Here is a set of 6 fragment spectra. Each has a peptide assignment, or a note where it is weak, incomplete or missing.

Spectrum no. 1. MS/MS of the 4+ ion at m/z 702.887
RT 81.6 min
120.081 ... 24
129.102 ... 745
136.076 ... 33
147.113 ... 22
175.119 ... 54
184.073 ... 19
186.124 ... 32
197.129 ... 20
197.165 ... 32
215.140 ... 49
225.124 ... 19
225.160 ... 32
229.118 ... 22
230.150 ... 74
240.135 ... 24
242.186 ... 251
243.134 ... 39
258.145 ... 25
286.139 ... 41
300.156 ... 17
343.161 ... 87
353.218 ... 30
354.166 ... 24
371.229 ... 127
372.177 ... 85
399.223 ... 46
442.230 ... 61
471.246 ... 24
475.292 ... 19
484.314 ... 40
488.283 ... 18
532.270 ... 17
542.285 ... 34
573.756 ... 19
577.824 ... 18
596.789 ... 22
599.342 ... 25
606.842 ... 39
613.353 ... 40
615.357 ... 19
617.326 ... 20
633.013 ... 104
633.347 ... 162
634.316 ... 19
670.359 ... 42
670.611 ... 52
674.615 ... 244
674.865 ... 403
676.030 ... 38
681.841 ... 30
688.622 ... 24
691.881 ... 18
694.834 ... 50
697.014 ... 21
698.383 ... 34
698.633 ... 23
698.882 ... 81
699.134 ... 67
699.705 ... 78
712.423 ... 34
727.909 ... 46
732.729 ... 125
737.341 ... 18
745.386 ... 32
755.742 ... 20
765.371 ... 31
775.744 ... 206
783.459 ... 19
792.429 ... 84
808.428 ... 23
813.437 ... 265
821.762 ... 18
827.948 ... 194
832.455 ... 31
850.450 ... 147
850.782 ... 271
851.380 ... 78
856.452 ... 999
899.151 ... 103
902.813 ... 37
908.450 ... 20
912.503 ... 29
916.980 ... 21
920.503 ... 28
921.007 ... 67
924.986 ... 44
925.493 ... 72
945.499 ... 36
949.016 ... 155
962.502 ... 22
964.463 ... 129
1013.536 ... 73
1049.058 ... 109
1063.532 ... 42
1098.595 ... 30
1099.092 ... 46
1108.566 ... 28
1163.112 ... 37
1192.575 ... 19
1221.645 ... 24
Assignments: [(175.12, "y1"), (186.12, "int(GK)"), (215.14, "int(EL-CO)"), (225.12, "int(EL-H2O)"), (225.16, "b2-NH3"), (229.12, "int(EV)"), (230.15, "int(KE-CO)"), (240.14, "int(KE-H2O)"), (242.19, "b2"), (243.13, "int(EL)"), (258.15, "int(KE)"), (300.16, "int(EVA)"), (353.22, "b3-H2O"), (354.17, "int(ELE-H2O)"), (371.23, "b3"), (372.18, "int(ELE)"), (442.23, "int(LQAE)"), (471.25, "int(ELEV)"), (484.31, "b4"), (577.82, "b11 2+"), (606.84, "y10 2+"), (613.35, "b5"), (615.36, "y5"), (633.01, "y17 3+"), (633.35, "y17 3+ iso1"), (674.62, "y24 4+"), (674.87, "y24 4+ iso1"), (676.03, "y18 3+"), (698.38, "precursor-H2O 4+"), (698.63, "precursor-NH3 4+"), (699.71, "y19 3+"), (712.42, "b6"), (727.91, "y12 2+"), (732.73, "y20 3+"), (755.74, "b21 3+"), (775.74, "y21 3+"), (783.46, "b7"), (792.43, "y13 2+"), (813.44, "y22 3+"), (827.95, "y14 2+"), (856.45, "y23 3+"), (899.15, "y24 3+"), (912.50, "b8"), (920.50, "y16 2+"), (925.49, "y8-H2O"), (949.02, "y17 2+"), (1013.54, "y18 2+"), (1049.06, "y19 2+"), (1098.60, "y20 2+"), (1099.09, "y20 2+ iso1"), (1163.11, "y21 2+")]
Top candidate: LKELEVAEGGKAELERLQAEAQQLR (0.99)

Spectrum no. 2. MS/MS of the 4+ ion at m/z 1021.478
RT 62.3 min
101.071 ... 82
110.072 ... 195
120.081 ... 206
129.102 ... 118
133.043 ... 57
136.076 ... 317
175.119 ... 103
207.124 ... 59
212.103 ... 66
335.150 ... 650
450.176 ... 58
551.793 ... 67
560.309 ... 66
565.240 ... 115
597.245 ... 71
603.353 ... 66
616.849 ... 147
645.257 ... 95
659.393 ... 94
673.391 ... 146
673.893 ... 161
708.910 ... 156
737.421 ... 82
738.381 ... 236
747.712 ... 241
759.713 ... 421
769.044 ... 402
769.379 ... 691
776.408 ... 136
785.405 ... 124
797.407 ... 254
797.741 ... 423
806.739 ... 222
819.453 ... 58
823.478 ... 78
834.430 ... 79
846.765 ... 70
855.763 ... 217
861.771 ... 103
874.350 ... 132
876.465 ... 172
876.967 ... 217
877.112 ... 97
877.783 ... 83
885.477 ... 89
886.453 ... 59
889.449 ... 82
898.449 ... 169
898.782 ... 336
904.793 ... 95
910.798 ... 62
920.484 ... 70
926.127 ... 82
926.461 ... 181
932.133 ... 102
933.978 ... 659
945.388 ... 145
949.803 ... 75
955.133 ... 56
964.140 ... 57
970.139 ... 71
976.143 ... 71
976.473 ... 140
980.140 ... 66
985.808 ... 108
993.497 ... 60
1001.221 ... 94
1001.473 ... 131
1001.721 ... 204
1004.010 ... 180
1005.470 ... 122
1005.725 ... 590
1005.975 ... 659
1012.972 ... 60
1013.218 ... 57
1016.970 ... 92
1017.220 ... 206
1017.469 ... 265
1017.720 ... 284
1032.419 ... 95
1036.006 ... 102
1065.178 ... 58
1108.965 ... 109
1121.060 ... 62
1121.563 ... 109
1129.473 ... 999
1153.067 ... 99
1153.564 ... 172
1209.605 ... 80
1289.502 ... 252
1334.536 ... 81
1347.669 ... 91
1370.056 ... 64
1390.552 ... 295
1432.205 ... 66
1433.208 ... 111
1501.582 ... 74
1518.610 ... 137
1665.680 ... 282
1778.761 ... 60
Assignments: [(101.07, "Imm-Q"), (110.07, "Imm-H"), (120.08, "Imm-F"), (133.04, "Imm-C(cam)"), (136.08, "Imm-Y"), (175.12, "y1"), (335.15, "y2"), (450.18, "y3"), (551.79, "b10-NH3 2+"), (560.31, "b10 2+"), (565.24, "y9 2+"), (597.25, "y4"), (616.85, "b11 2+"), (645.26, "y10 2+"), (673.39, "b12 2+"), (673.89, "b12 2+ iso1"), (708.91, "b13 2+"), (737.42, "b14 2+"), (769.04, "b21 3+"), (769.38, "b21 3+ iso1"), (806.74, "b22 3+"), (855.76, "b23 3+"), (874.35, "y6"), (876.47, "b16 2+"), (876.97, "b16 2+ iso1"), (898.45, "b24 3+"), (898.78, "b24 3+ iso1"), (932.13, "b25 3+"), (933.98, "b17 2+"), (945.39, "y7"), (1005.47, "precursor-CH4SO 4+"), (1016.97, "precursor-H2O 4+"), (1017.22, "precursor-NH3 4+"), (1017.47, "precursor-NH3 4+ iso1"), (1017.72, "precursor-NH3 4+ iso2"), (1032.42, "y8"), (1036.01, "b19 2+"), (1108.97, "y18 2+"), (1129.47, "y9"), (1153.07, "b21 2+"), (1153.56, "b21 2+ iso1"), (1209.61, "b22 2+"), (1289.50, "y10"), (1390.55, "y11"), (1501.58, "y12-NH3"), (1518.61, "y12"), (1665.68, "y13"), (1778.76, "y14")]
Top candidate: YGRRPYGVGLLIAGYDDM[Oxidation]GPHIFQTC[Carbamidomethyl]PSANYFDC[Carbamidomethyl]R (0.99)

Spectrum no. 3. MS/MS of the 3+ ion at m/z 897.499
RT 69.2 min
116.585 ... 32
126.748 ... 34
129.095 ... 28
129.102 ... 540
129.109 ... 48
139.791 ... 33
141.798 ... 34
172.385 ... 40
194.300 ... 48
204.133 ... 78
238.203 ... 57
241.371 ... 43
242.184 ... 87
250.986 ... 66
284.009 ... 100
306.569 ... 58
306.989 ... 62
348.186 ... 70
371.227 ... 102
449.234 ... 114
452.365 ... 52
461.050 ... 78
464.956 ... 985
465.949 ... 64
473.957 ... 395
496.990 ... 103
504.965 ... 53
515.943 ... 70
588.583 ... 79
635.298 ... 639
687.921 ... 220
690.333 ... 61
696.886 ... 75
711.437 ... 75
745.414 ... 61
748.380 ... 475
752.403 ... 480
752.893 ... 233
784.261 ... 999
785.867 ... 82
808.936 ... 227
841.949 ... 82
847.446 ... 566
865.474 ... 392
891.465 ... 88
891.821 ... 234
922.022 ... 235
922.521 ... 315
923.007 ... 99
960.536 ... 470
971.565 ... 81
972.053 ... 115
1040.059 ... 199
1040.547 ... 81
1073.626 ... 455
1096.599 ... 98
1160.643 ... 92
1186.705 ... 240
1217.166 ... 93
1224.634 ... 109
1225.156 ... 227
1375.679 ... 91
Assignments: [(129.10, "y1-H2O"), (204.13, "y2"), (242.18, "b2"), (348.19, "y4"), (371.23, "b3"), (449.23, "y5"), (635.30, "y7"), (711.44, "b6"), (748.38, "y8"), (752.40, "b13 2+"), (808.94, "b14 2+"), (847.45, "y9"), (865.47, "b15 2+"), (922.02, "b16 2+"), (922.52, "b16 2+ iso1"), (960.54, "y10"), (971.57, "b17 2+"), (1073.63, "y11"), (1186.71, "y12")]
Top candidate: LKEQLVQAVHDNQILIVIGETGSGK as its M+1 isotope (0.80); else other (0.20)

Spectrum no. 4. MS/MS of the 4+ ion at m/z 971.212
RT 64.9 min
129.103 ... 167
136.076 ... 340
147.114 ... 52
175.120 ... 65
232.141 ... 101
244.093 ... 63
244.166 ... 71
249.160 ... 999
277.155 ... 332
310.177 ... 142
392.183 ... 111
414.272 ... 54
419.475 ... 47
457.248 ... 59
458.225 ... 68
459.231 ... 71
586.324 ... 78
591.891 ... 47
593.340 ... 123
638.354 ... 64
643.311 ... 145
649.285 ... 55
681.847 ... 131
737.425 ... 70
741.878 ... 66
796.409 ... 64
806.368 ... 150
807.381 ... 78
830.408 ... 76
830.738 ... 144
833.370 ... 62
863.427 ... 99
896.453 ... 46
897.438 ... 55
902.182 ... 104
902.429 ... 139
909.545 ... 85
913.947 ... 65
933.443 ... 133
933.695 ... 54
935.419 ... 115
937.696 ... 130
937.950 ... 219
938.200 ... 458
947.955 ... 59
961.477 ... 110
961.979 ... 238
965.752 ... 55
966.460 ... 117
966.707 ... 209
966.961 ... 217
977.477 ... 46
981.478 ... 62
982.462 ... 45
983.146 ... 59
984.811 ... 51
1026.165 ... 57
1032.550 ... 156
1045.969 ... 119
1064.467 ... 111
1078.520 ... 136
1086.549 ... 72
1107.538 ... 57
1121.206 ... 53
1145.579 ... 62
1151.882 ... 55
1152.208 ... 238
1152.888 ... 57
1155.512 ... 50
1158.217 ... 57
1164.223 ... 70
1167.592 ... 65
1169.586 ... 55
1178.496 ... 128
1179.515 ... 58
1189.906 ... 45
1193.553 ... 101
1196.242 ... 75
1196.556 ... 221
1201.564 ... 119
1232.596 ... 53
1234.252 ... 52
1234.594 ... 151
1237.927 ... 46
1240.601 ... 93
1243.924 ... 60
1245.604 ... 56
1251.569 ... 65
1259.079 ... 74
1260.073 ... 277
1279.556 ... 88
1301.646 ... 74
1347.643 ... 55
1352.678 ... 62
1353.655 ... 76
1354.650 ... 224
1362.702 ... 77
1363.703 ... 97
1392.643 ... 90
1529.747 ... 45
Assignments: [(129.10, "y1-H2O"), (136.08, "Imm-Y"), (147.11, "y1"), (249.16, "a2"), (277.16, "b2"), (310.18, "y2"), (392.18, "b3"), (457.25, "y3"), (458.23, "int(DITQ)"), (643.31, "y5"), (649.29, "b5"), (681.85, "b11 2+"), (806.37, "y6"), (897.44, "b22 3+"), (902.18, "y29 4+"), (902.43, "y29 4+ iso1"), (935.42, "y7"), (966.71, "precursor-H2O 4+"), (966.96, "precursor-NH3 4+"), (983.15, "b24 3+"), (1026.17, "b25 3+"), (1064.47, "y8"), (1078.52, "y26 3+"), (1155.51, "y18 2+"), (1164.22, "y28 3+"), (1234.59, "b10"), (1251.57, "y20-H2O 2+"), (1362.70, "b11"), (1363.70, "b11 iso1"), (1529.75, "b25-H2O 2+")]
Top candidate: YIDQEELNKTKPIWTRN[Deamidated]TEDITQEEYGEFYK (0.40); else YIDQEELNKTKPIWTRNTEDITQ[Deamidated]EEYGEFYK (0.30); else YIDQEELNKTKPIWTRNTEDITQEEYGEFYK as its M+1 isotope (0.15); else YIDQEELN[Deamidated]KTKPIWTRNTEDITQEEYGEFYK (0.05)

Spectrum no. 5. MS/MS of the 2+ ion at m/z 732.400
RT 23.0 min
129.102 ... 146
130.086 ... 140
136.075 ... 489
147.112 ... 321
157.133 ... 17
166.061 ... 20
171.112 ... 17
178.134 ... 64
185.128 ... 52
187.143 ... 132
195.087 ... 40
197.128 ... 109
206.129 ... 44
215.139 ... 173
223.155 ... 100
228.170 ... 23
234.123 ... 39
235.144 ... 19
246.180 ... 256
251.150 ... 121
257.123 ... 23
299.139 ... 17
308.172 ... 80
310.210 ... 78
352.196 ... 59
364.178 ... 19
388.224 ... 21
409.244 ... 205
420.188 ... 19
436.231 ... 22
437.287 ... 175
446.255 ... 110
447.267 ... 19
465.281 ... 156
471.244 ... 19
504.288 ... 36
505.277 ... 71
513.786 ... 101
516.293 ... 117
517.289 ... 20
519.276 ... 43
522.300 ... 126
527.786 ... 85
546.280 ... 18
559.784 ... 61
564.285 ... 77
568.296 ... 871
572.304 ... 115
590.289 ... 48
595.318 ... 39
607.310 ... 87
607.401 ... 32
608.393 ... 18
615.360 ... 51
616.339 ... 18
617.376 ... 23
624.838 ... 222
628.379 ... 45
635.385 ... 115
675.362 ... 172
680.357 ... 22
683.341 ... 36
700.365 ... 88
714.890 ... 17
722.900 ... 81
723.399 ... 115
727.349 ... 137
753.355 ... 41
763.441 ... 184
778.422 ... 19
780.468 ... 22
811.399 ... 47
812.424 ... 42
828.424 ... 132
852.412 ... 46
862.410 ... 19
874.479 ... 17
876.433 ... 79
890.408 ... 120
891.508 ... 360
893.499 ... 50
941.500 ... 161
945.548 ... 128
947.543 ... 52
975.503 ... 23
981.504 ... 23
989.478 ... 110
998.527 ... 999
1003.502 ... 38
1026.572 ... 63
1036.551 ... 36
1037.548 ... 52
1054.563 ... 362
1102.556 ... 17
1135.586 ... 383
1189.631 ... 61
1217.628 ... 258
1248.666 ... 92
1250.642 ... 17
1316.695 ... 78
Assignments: [(129.10, "y1-H2O"), (130.09, "y1-NH3"), (136.08, "Imm-Y"), (147.11, "y1"), (171.11, "int(GL)"), (187.14, "a2"), (195.09, "int(HG)"), (197.13, "b2-H2O"), (215.14, "b2"), (223.16, "int(LH-CO)"), (228.17, "y2-H2O"), (246.18, "y2"), (251.15, "int(LH)"), (257.12, "int(QQ)"), (308.17, "int(LHG)"), (310.21, "b3-H2O"), (352.20, "int(TLH)"), (409.24, "y3"), (420.19, "int(QQY)"), (436.23, "int(HGLQ)"), (437.29, "a4"), (446.26, "b8 2+"), (447.27, "b4-H2O"), (465.28, "b4"), (504.29, "b5-H2O"), (519.28, "b9-NH3 2+"), (522.30, "b5"), (527.79, "b9 2+"), (559.78, "y9-NH3 2+"), (568.30, "y9 2+"), (572.30, "y4"), (617.38, "b6-H2O"), (624.84, "y10 2+"), (635.39, "b6"), (675.36, "y11 2+"), (683.34, "y5-NH3"), (700.37, "y5"), (722.90, "precursor-H2O 2+"), (723.40, "precursor-H2O 2+ iso1"), (763.44, "b7"), (811.40, "y6-NH3"), (828.42, "y6"), (874.48, "b8-NH3"), (891.51, "b8"), (941.50, "y7"), (981.50, "y8-NH3"), (998.53, "y8"), (1026.57, "a9"), (1036.55, "b9-H2O"), (1037.55, "b9-NH3"), (1054.56, "b9"), (1135.59, "y9"), (1189.63, "a10"), (1217.63, "b10"), (1248.67, "y10"), (1316.70, "b11")]
Top candidate: LTLHGLQQYYVK as its M+1 isotope (0.90)

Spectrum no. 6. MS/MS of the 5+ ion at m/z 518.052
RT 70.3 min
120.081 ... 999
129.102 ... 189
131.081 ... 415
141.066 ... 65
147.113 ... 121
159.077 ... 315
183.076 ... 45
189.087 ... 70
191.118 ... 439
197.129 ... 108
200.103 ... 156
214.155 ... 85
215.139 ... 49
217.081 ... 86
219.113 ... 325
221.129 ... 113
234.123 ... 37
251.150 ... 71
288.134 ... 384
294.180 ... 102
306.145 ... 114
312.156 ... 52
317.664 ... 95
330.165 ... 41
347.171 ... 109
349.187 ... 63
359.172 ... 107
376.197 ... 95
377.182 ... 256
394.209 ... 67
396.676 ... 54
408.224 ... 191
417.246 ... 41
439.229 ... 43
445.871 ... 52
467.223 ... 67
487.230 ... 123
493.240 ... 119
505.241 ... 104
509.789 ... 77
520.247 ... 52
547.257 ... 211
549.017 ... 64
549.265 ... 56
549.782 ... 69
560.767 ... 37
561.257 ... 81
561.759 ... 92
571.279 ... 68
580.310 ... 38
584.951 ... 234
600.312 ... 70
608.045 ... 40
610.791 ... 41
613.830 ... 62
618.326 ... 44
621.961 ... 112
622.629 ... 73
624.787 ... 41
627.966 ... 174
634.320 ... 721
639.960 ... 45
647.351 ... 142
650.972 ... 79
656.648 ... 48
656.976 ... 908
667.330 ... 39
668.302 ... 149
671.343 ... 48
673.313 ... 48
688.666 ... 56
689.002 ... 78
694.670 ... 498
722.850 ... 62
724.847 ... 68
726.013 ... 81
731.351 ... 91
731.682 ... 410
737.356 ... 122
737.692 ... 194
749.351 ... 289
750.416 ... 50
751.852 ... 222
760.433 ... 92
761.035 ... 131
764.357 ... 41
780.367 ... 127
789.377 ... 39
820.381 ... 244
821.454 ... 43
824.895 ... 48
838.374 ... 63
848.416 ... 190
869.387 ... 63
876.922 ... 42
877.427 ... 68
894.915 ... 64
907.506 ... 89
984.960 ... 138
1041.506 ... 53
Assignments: [(120.08, "Imm-F"), (129.10, "y1-H2O"), (131.08, "a2"), (141.07, "b2-H2O"), (147.11, "y1"), (159.08, "b2"), (288.13, "b3-H2O"), (294.18, "y2"), (306.15, "b3"), (312.16, "int(VDP)"), (317.66, "y5 2+"), (330.17, "int(LSE)"), (347.17, "int(FAQ)"), (349.19, "a4"), (359.17, "b4-H2O"), (377.18, "b4"), (408.22, "y3"), (467.22, "int(SELH)"), (487.23, "b5-H2O"), (493.24, "y8 2+"), (505.24, "b5"), (549.78, "y9 2+"), (600.31, "b6-H2O"), (613.83, "y10 2+"), (618.33, "b6"), (634.32, "y5"), (656.65, "y16 3+"), (671.34, "y11 2+"), (749.35, "y6"), (848.42, "y7")]
Top candidate: GTFAQLSELHC[Carbamidomethyl]DKLHVDPENFK as its M+1 isotope (0.90)

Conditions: Source organism: Homo sapiens. The sample was digested using trypsin. Fragmentation was carried out by HCD.